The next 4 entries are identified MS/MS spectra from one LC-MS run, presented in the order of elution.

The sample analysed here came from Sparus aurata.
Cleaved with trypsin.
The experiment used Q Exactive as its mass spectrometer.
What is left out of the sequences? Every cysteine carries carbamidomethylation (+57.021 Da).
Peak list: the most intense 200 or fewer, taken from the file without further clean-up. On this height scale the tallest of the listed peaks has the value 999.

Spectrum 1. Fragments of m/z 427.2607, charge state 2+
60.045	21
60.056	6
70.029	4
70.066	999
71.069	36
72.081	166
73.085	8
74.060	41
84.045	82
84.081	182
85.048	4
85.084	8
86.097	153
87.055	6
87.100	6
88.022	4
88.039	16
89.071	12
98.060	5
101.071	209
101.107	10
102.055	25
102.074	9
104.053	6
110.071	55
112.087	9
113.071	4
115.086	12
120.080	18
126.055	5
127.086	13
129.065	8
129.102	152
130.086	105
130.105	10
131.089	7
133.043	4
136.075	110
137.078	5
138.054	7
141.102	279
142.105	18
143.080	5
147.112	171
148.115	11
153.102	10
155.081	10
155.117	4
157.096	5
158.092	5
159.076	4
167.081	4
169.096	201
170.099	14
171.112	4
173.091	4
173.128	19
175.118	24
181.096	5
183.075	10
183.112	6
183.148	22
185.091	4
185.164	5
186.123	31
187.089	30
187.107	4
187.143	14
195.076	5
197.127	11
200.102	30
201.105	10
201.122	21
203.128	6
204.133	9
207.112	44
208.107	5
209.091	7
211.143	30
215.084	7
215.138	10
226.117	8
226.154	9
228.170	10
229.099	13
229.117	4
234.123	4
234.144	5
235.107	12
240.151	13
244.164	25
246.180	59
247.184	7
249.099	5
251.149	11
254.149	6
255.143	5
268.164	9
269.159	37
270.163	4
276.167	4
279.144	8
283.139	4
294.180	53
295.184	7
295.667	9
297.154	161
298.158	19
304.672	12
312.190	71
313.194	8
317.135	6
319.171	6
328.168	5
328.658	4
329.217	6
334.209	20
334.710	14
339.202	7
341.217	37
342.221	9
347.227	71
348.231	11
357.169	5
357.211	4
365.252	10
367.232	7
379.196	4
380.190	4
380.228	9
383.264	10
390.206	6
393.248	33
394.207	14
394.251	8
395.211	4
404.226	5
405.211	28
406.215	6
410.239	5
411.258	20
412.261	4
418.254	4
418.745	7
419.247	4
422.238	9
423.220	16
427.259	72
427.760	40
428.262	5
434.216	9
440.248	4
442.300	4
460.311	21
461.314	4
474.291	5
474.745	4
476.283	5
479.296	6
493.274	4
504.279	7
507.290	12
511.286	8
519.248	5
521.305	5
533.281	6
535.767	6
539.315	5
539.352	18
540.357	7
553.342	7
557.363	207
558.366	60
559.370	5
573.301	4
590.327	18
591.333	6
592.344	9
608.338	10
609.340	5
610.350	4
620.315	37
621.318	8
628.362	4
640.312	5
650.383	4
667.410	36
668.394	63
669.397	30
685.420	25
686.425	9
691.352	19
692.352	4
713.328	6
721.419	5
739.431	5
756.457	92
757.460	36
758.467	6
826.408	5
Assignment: PAQPLTVK (prob. 90%)
Explained peaks:
  70.066 imm. P
  71.069 imm. P M+1
  72.081 imm. V
  73.085 imm. V M+1
  74.060 imm. T
  84.045 imm. Q-17
  84.081 imm. K-17
  85.048 imm. Q-17 M+1
  85.084 imm. K-17 M+1
  86.097 imm. L/I
  87.100 imm. L/I M+1
  101.071 imm. Q
  101.107 imm. K
  102.074 imm. Q M+1
  129.102 y(1)-18
  130.086 y(1)-17
  130.105 y(1)-18 M+1
  131.089 y(1)-17 M+1
  141.102 a(2)
  142.105 a(2) M+1
  147.112 y(1)
  148.115 y(1) M+1
  169.096 b(2)
  170.099 b(2) M+1
  173.128 TV-28 internal
  183.112 TV-18 internal
  183.148 PL-28 internal
  187.143 LT-28 internal
  197.127 LT-18 internal
  200.102 AQ internal
  201.105 AQ internal M+1
  201.122 TV internal
  211.143 PL internal
  215.138 LT internal
  226.117 QP internal
  228.170 y(2)-18
  246.180 y(2)
  247.184 y(2) M+1
  269.159 a(3)
  270.163 a(3) M+1
  279.144 b(3)-18
  294.180 PLT-18 internal
  295.184 PLT-18 internal M+1
  297.154 b(3)
  298.158 b(3) M+1
  312.190 PLT internal
  313.194 PLT internal M+1
  329.217 y(3)-18
  334.209 y(6)-18(2+)
  334.710 y(6)-18(2+) M+1
  339.202 QPL internal
  347.227 y(3)
  348.231 y(3) M+1
  394.207 b(4)
  395.211 b(4) M+1
  410.239 AQPL internal
  411.258 PLTV internal
  412.261 PLTV internal M+1
  418.254 prec-18(2+)
  418.745 prec-17(2+)
  419.247 prec-17(2+) M+1
  427.259 prec(2+)
  427.760 prec(2+) M+1
  428.262 prec(2+) M+2
  440.248 QPLT internal
  442.300 y(4)-18
  460.311 y(4)
  461.314 y(4) M+1
  479.296 a(5)
  507.290 b(5)
  539.352 y(5)-18
  540.357 y(5)-18 M+1
  557.363 y(5)
  558.366 y(5) M+1
  559.370 y(5) M+2
  590.327 b(6)-18
  591.333 b(6)-18 M+1
  608.338 b(6)
  609.340 b(6) M+1
  667.410 y(6)-18
  668.394 y(6)-17
  669.397 y(6)-17 M+1
  685.420 y(6)
  686.425 y(6) M+1
  739.431 y(7)-17
  756.457 y(7)
  757.460 y(7) M+1
  758.467 y(7) M+2
Likely also present: YASVCVR (2+), giving y(1) 175.118, b(2) 235.107, y(3) 434.216, y(4) 533.281, y(5) 620.315, y(6) 691.352

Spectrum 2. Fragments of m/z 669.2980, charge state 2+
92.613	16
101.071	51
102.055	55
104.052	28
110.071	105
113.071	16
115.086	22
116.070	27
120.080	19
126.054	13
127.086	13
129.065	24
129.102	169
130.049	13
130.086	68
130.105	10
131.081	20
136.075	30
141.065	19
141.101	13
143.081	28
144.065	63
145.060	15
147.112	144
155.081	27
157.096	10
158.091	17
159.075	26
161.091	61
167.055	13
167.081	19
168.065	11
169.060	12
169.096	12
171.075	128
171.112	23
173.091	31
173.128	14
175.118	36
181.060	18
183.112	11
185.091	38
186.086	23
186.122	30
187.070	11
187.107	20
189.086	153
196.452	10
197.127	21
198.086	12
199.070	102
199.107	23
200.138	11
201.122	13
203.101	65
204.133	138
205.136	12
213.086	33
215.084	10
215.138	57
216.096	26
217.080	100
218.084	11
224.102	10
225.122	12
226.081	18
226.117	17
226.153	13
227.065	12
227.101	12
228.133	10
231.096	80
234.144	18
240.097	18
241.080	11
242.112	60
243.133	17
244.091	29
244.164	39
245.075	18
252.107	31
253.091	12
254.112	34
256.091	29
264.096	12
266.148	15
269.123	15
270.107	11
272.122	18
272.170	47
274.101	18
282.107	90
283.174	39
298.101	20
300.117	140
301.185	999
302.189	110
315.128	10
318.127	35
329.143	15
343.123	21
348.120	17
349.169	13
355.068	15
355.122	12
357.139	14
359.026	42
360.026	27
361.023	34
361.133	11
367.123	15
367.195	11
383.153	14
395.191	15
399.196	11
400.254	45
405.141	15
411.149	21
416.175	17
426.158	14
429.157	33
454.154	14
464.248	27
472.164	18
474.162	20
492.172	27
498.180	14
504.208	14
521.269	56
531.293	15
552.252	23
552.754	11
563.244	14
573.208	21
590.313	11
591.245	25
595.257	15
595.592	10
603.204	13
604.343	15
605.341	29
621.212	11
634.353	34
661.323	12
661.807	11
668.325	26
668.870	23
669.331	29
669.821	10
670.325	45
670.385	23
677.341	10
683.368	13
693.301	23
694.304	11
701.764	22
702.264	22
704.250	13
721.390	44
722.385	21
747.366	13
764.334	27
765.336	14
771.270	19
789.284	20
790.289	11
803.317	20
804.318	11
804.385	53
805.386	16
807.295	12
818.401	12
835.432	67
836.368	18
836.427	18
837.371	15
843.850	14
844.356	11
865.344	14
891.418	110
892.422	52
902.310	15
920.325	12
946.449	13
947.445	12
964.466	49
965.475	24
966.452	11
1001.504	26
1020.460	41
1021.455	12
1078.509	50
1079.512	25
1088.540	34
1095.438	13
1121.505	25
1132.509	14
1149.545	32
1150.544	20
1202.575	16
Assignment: DTTESGSEMVPGK (prob. 99%)
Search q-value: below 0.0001
Species: Sparus aurata
Explained peaks:
  102.055 imm. E
  104.052 imm. M
  127.086 PG-28 internal
  129.102 y(1)-18
  130.086 y(1)-17
  130.105 y(1)-18 M+1
  145.060 SG internal
  147.112 y(1)
  155.081 PG internal
  185.091 TT-18 internal
  186.122 y(2)-18
  187.107 y(2)-17
  189.086 a(2)
  197.127 VP internal
  199.070 b(2)-18
  203.101 TT internal
  204.133 y(2)
  205.136 y(2) M+1
  213.086 TE-18 internal
  217.080 b(2)
  218.084 b(2) M+1
  231.096 TE internal
  256.091 ESG-18 internal
  274.101 ESG internal
  283.174 y(3)-18
  300.117 b(3)-18
  301.185 y(3)
  302.189 y(3) M+1
  318.127 b(3)
  348.120 SEM internal
  361.133 ESGS internal
  400.254 y(4)
  405.141 GSEM internal
  429.157 b(4)-18
  531.293 y(5)
  552.252 y(11)-18(2+)
  552.754 y(11)-18(2+) M+1
  573.208 b(6)-18
  747.366 y(7)
  789.284 b(8)-18
  790.289 b(8)-18 M+1
  804.385 y(8)
  805.386 y(8) M+1
  807.295 b(8)
  891.418 y(9)
  892.422 y(9) M+1
  920.325 b(9)-18
  1020.460 y(10)
  1021.455 y(10) M+1
  1121.505 y(11)

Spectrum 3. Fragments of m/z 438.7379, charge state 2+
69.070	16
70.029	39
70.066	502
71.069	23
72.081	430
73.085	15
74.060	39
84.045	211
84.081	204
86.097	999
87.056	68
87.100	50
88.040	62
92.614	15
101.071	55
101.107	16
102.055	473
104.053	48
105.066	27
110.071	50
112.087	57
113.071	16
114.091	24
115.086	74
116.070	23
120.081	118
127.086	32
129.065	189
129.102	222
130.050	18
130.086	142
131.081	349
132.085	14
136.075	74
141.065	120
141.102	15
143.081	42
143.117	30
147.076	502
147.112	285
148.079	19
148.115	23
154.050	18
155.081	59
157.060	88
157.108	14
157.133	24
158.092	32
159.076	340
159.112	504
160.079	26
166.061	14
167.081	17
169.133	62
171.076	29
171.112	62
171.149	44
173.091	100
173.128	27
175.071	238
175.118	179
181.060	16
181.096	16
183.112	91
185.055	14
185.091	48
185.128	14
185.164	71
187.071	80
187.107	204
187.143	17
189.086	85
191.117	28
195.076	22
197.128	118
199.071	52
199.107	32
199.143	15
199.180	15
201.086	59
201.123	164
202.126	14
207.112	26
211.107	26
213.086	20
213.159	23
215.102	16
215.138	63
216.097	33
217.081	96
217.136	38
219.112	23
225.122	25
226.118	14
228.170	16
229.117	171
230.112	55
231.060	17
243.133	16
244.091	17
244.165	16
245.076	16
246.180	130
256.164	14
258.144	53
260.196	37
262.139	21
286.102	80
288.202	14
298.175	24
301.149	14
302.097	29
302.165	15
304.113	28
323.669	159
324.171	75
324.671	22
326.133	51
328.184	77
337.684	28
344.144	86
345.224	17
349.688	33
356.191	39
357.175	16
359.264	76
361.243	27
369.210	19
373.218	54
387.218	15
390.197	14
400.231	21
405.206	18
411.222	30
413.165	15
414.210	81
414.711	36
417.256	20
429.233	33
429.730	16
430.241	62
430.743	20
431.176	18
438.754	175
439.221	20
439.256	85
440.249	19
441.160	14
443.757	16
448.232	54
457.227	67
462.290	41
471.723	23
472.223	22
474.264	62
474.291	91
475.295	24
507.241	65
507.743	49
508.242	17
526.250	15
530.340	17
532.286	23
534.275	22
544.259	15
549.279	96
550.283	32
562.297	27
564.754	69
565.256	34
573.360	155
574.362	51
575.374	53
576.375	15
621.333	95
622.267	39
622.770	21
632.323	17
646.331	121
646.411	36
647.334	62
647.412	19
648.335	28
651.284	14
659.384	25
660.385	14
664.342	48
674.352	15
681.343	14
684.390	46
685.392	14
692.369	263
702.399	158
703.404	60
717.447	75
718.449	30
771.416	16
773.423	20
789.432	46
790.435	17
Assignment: SSEVDLVK (prob. 90%)
Explained peaks:
  72.081 imm. V
  73.085 imm. V M+1
  84.045 imm. E-18
  84.081 imm. K-17
  86.097 imm. L/I
  87.100 imm. L/I M+1
  88.040 imm. D
  101.107 imm. K
  102.055 imm. E
  129.102 y(1)-18
  130.086 y(1)-17
  147.076 a(2)
  147.112 y(1)
  148.079 a(2) M+1
  148.115 y(1) M+1
  157.060 b(2)-18
  175.071 b(2)
  228.170 y(2)-18
  246.180 y(2)
  286.102 b(3)-18
  304.113 b(3)
  326.133 EVD-18 internal
  328.184 VDL internal
  344.144 EVD internal
  359.264 y(3)
  431.176 SEVD internal
  457.227 EVDL internal
  474.291 y(4)
  475.295 y(4) M+1
  573.360 y(5)
  574.362 y(5) M+1
  684.390 y(6)-18
  685.392 y(6)-18 M+1
  702.399 y(6)
  703.404 y(6) M+1
  771.416 y(7)-18
  789.432 y(7)
  790.435 y(7) M+1

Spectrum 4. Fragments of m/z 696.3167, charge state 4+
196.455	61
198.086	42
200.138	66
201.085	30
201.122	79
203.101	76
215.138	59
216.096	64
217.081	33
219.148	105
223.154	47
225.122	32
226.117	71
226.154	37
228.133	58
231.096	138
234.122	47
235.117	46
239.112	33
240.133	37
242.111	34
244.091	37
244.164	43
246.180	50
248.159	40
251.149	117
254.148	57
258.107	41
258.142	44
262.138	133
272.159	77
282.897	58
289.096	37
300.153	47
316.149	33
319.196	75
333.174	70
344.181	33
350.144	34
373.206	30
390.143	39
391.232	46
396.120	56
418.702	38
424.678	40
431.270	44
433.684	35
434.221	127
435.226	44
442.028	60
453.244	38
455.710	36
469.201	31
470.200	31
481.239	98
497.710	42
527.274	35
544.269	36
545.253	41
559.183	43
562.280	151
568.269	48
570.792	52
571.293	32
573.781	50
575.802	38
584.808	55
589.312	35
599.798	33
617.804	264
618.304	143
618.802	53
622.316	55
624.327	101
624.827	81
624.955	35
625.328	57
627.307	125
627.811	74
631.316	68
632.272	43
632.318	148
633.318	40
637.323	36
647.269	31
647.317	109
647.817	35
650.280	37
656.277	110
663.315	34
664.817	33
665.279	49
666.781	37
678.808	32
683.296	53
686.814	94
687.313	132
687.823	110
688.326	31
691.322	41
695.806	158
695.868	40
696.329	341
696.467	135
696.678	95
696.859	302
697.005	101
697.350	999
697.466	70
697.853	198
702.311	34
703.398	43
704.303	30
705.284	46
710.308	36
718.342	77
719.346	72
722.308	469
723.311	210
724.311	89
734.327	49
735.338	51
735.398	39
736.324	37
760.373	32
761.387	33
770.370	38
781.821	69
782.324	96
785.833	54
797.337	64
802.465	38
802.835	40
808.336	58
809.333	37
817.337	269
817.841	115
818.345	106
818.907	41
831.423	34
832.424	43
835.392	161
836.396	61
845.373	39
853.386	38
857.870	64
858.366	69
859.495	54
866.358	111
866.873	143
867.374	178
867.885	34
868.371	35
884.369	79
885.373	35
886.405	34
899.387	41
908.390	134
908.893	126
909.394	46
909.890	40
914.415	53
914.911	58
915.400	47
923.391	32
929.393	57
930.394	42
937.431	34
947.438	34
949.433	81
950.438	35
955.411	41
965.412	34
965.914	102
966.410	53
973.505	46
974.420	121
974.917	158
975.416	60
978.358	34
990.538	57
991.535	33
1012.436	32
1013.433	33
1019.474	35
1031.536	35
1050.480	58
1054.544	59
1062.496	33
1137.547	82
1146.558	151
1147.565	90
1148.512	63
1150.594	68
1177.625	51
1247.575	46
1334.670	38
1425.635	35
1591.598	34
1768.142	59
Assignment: TELHSDGGSAGNSPHDAVTNICQTADK (prob. 99%)
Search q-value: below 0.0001
Species: Sparus aurata
Explained peaks:
  198.086 GSA-18 internal
  203.101 a(2)
  216.096 GSA internal
  231.096 b(2)
  254.148 AVT-18 internal
  262.138 y(2)
  272.159 AVT internal
  316.149 y(3)-17
  333.174 y(3)
  344.181 b(3)
  350.144 PHD internal
  390.143 CQT internal
  433.684 b(9)-18(2+)
  434.221 y(4)
  435.226 y(4) M+1
  453.244 a(4)
  469.201 b(10)-18(2+)
  481.239 b(4)
  497.710 b(11)-18(2+)
  544.269 y(5)-18
  545.253 y(5)-17
  562.280 y(5)
  568.269 b(5)
  647.269 b(14)-17(2+)
  665.279 b(6)-18
  683.296 b(6)
  704.303 y(6)-18
  705.284 y(6)-17
  722.308 y(6)
  723.311 y(6) M+1
  724.311 y(6) M+2
  781.821 b(16)(2+)
  782.324 b(16)(2+) M+1
  797.337 b(8)
  808.336 b(17)-18(2+)
  817.337 b(17)(2+)
  817.841 b(17)(2+) M+1
  818.345 b(17)(2+) M+2
  835.392 y(7)
  836.396 y(7) M+1
  857.870 b(18)-18(2+)
  858.366 b(18)-18(2+) M+1
  866.358 b(9)-18
  866.873 b(18)(2+)
  867.374 b(18)(2+) M+1
  884.369 b(9)
  885.373 b(9) M+1
  908.390 b(19)-18(2+)
  908.893 b(19)-18(2+) M+1
  909.394 b(19)-18(2+) M+2
  909.890 b(19)-18(2+) M+3
  914.415 y(17)(2+)
  914.911 y(17)(2+) M+1
  949.433 y(8)
  950.438 y(8) M+1
  955.411 b(10)
  965.412 b(20)-18(2+)
  965.914 b(20)-17(2+)
  966.410 b(20)-17(2+) M+1
  974.420 b(20)(2+)
  974.917 b(20)(2+) M+1
  975.416 b(20)(2+) M+2
  1050.480 y(9)